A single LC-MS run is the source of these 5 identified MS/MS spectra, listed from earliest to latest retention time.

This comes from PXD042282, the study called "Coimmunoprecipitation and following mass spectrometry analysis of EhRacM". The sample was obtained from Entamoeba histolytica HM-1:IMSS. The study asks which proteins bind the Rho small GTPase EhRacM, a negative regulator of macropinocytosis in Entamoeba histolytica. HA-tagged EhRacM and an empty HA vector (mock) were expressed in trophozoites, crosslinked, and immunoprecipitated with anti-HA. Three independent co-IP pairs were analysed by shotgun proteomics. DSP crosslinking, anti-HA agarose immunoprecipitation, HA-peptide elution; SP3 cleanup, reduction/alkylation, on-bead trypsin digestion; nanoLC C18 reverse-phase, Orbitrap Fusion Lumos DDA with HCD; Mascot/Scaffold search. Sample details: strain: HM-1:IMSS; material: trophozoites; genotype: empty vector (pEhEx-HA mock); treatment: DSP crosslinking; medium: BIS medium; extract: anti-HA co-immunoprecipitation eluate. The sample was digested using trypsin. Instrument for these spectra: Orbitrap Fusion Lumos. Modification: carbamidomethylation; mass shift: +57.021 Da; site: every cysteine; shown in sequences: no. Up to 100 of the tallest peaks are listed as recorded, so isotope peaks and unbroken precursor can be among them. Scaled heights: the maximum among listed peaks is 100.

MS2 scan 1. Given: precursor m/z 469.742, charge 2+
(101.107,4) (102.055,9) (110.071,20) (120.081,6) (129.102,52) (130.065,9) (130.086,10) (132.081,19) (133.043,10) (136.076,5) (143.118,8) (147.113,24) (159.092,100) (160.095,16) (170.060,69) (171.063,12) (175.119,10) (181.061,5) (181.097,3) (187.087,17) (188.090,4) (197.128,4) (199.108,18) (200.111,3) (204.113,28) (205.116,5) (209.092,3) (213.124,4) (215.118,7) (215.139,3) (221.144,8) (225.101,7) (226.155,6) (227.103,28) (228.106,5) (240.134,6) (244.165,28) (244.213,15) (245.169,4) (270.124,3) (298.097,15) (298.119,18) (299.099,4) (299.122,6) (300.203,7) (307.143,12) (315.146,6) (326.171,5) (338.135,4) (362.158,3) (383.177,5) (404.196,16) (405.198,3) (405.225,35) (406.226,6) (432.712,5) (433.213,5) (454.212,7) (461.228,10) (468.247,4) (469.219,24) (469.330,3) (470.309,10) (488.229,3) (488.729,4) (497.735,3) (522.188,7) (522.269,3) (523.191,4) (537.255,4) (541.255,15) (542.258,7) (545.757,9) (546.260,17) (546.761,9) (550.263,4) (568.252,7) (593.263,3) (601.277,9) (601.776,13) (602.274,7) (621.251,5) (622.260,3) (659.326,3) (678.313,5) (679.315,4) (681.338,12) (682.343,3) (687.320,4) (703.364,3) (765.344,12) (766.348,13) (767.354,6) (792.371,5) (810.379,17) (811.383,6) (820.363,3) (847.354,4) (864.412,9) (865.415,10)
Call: KEINFCK - probable
PTMs: only the fixed ones
Formula: C41H67N11O12S
Calculated monoisotopic mass: 937.4691 Da
Order taken from the database: none
Matched peaks: 129.10 y_1-H2O, 147.11 y_1, 810.38 y_6, 307.14 y_2, 681.34 y_5, 461.23 parent-NH3++, 130.09 y_1-NH3, 133.04 imm(C(cam)), 102.06 imm(E), 454.21 y_3, 568.25 y_4, 120.08 imm(F), 240.13 b_2-H2O, 811.38 y_6 isotope, 792.37 b_6, 101.11 a_1, 682.34 y_5 isotope
Probably mixed in: WQPEVSHHCPK, 3+, precursor 468.89. Ions: 244.17 y_2, 315.15 b_2, 404.20 y_3, 541.26 y_4, 678.31 y_5, 765.34 y_6, 864.41 y_7

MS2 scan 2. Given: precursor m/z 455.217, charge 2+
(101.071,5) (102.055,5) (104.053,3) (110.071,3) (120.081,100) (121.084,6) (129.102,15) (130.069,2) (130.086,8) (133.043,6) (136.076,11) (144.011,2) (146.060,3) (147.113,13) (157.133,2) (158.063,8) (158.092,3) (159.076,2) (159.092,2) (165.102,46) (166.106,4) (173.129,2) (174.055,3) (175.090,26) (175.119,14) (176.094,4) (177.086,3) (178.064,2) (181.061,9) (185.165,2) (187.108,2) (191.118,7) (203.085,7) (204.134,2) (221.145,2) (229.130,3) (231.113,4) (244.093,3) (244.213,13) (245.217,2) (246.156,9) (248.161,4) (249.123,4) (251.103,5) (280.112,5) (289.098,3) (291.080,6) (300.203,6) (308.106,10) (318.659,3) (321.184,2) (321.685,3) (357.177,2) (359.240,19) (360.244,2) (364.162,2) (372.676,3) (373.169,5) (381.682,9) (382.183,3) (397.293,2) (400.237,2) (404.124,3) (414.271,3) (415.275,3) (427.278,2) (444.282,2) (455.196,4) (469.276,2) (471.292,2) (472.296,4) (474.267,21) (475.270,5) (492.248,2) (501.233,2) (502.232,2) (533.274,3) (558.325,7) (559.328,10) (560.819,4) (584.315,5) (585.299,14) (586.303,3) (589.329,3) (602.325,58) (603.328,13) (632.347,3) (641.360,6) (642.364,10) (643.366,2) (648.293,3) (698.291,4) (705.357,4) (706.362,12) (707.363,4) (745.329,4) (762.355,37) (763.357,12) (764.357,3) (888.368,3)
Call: FCQDIAR - secure
PTMs: only the fixed ones
Formula: C38H60N12O12S
Calculated monoisotopic mass: 908.4174 Da
Order taken from the database: none
Matched peaks: 120.08 imm(F), 602.33 y_5, 762.36 y_6, 474.27 y_4, 359.24 y_3, 175.12 y_1, 585.30 y_5-NH3, 603.33 y_5 isotope, 763.36 y_6 isotope, 308.11 b_2, 246.16 y_2, 381.68 y_6++, 133.04 imm(C(cam)), 121.08 imm(F) isotope, 280.11 a_2, 475.27 y_4 isotope, 584.32 y_5-H2O, 101.07 imm(Q), 373.17 y_6-NH3++, 745.33 y_6-NH3, 586.30 y_5-NH3 isotope, 404.12 int(CQD), 244.09 int(QD), 372.68 y_6-H2O++, 229.13 y_2-NH3, 289.10 int(CQ), 382.18 y_6++ isotope, 158.09 y_1-NH3, 764.36 y_6 2nd isotope, 357.18 int(QDI), 360.24 y_3 isotope

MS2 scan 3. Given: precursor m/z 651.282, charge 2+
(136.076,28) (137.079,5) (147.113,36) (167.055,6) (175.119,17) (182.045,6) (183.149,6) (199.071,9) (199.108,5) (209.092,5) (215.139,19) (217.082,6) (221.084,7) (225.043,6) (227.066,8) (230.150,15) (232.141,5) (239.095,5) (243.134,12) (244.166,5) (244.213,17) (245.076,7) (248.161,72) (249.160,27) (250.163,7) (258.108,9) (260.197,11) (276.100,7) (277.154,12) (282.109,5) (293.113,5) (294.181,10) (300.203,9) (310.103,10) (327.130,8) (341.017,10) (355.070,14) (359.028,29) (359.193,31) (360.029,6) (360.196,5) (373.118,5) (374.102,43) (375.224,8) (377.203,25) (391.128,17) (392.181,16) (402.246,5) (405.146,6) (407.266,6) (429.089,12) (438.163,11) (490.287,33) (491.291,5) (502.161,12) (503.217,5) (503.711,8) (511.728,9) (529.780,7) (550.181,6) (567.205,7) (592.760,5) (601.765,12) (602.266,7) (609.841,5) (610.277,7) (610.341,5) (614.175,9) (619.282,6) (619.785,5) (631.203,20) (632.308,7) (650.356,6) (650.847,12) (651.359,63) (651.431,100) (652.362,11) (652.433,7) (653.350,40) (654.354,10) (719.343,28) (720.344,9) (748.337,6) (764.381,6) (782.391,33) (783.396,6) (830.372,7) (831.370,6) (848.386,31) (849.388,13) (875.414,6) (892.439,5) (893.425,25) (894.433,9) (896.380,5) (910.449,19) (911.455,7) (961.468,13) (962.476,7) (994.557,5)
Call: EDM(+15.99)QEYLETK - secure
PTMs: oxidation on M3
Formula: C54H84N12O23S
Calculated monoisotopic mass: 1300.5493 Da
Order taken from the database: E1-D2
Matched peaks: 248.16 y_2, 374.10 b_3-H2O, 653.35 y_5, 147.11 y_1, 782.39 y_6, 490.29 y_4, 359.19 y_3-H2O, 136.08 imm(Y), 249.16 int(YL-CO), 377.20 y_3, 893.43 y_7-NH3, 631.20 b_5-H2O, 215.14 int(LE-CO), 910.45 y_7, 391.13 int(DM(+15.99)Q), 230.15 y_2-H2O, 243.13 int(LE), 502.16 b_4-H2O, 277.15 int(YL), 654.35 y_5 isotope, 258.11 int(QE), 894.43 y_7-NH3 isotope, 227.07 b_2-H2O, 250.16 int(YL-CO) isotope, 276.10 int(M(+15.99)Q), 245.08 b_2, 911.46 y_7 isotope, 619.28 parent-CH4SO++, 783.40 y_6 isotope, 217.08 a_2, 764.38 y_6-H2O, 405.15 int(M(+15.99)QE), 491.29 y_4 isotope, 293.11 int(EY), 892.44 y_7-H2O, 360.20 y_3-H2O isotope, 137.08 imm(Y) isotope, 619.79 parent-CH4SO++ isotope

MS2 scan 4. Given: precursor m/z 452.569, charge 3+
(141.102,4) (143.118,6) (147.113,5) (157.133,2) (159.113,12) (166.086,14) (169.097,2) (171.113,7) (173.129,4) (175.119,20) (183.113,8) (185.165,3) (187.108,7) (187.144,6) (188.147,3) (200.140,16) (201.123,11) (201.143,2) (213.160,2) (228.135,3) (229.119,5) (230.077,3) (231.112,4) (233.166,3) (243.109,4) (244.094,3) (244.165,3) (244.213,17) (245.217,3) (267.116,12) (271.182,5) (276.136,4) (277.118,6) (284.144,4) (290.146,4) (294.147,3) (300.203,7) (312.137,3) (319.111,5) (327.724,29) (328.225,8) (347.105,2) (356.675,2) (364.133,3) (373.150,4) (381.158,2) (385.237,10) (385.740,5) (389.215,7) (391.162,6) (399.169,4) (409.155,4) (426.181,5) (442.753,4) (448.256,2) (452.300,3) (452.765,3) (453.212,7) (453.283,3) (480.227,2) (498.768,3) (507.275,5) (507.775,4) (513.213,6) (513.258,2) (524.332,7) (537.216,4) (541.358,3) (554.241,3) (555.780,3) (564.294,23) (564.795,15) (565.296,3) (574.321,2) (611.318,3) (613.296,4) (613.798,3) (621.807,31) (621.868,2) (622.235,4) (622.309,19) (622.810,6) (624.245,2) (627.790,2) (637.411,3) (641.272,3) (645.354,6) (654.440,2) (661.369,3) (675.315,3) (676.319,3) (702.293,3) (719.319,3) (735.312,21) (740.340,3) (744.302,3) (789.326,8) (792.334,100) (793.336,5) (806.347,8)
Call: LDNEDDLPLRR - secure
PTMs: none
Formula: C56H94N18O21
Calculated monoisotopic mass: 1354.6841 Da
Order taken from the database: P8-R10
Matched peaks: 621.81 y_10++, 327.72 y_5++, 564.29 y_9++, 175.12 y_1, 622.31 y_10++ isotope, 564.80 y_9++ isotope, 201.12 a_2, 385.24 y_6++, 328.23 y_5++ isotope, 524.33 y_4-NH3, 622.81 y_10++ 2nd isotope, 271.18 y_4++, 507.28 y_8++, 229.12 b_2, 385.74 y_6++ isotope, 507.78 y_8++ isotope, 442.75 y_7++, 613.30 y_10-NH3++, 555.78 y_9-NH3++, 613.80 y_10-NH3++ isotope, 541.36 y_4, 637.41 y_5-NH3, 565.30 y_9++ 2nd isotope, 654.44 y_5

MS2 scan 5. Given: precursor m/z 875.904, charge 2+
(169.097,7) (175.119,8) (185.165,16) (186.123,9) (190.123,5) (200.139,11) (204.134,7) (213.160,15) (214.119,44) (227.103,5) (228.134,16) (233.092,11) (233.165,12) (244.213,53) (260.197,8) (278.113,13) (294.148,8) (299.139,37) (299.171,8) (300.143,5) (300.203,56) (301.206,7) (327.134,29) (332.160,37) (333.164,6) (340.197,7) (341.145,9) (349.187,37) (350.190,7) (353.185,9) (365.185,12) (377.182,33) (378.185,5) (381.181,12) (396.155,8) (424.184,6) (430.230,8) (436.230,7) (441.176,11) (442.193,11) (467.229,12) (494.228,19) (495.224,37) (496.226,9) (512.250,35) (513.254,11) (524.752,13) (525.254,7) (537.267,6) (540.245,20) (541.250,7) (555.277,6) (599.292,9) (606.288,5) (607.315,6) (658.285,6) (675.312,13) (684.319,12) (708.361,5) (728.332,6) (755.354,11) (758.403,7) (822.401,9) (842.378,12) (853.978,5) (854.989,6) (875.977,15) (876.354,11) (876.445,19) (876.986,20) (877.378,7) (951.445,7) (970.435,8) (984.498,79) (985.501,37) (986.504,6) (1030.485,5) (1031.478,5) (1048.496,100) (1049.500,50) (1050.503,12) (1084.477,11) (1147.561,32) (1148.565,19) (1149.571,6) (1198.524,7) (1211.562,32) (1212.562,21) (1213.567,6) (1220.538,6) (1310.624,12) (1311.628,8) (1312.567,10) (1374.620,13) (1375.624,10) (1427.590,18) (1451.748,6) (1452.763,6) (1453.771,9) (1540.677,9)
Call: GGVYYYPENTIEAM(+15.99)K - secure
PTMs: oxidation on M14
Formula: C79H115N17O26S
Calculated monoisotopic mass: 1749.7920 Da
Order taken from the database: G1-V3, M14-K15
Matched peaks: 1048.50 y_9, 984.50 y_9-CH4SO, 1049.50 y_9 isotope, 214.12 b_3, 349.19 a_4, 985.50 y_9-CH4SO isotope, 512.25 a_5, 377.18 b_4, 1211.56 y_10, 1147.56 y_10-CH4SO, 1212.56 y_10 isotope, 540.25 b_5, 494.23 y_4, 1148.57 y_10-CH4SO isotope, 524.75 y_9++, 1374.62 y_11, 365.19 y_3, 1050.50 y_9 2nd isotope, 1310.62 y_11-CH4SO, 684.32 int(PENTIE), 442.19 int(PENT), 513.25 a_5 isotope, 1375.62 y_11 isotope, 341.15 int(PEN), 186.12 a_3, 822.40 y_7, 1311.63 y_11-CH4SO isotope, 294.15 y_2, 430.23 y_4-CH4SO, 541.25 b_5 isotope, 951.45 y_8, 758.40 y_7-CH4SO, 525.25 y_9++ isotope, 350.19 a_4 isotope, 986.50 y_9-CH4SO 2nd isotope, 1149.57 y_10-CH4SO 2nd isotope, 1213.57 y_10 2nd isotope, 555.28 int(PENTI), 607.32 y_5, 424.18 int(YYP), 1031.48 y_9-NH3, 378.19 b_4 isotope, 1030.49 y_9-H2O, 708.36 y_6, 606.29 y_10++